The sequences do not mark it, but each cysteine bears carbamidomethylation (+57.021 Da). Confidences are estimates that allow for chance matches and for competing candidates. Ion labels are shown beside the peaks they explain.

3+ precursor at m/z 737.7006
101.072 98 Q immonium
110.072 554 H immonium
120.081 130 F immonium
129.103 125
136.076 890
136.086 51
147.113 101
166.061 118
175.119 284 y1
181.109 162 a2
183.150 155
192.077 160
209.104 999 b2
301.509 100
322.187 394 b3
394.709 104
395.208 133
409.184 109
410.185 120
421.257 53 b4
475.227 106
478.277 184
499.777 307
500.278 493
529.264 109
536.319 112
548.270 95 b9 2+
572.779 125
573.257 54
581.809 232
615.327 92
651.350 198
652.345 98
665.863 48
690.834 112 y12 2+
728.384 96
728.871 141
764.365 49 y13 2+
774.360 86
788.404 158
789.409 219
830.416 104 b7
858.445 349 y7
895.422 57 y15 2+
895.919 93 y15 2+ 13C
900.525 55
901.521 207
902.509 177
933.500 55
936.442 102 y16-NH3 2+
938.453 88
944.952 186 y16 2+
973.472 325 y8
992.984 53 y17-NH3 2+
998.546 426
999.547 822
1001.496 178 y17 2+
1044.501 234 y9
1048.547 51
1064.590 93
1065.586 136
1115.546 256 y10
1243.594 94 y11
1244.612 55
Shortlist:
#1 AHIVFDFHQAADGIQEQQR selected as M+1 [strong]
Observed mass: 2210.080 Da (M+1 peak); Order not shown by the fragments: A1-H2, F5-D6, G13-Q18

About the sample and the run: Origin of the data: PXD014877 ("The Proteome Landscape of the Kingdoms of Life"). Experimental condition: organism: Gallus gallus; fraction: high-pH fraction 7. Cleaved with trypsin. Instrument: Q Exactive (fragmentation by HCD).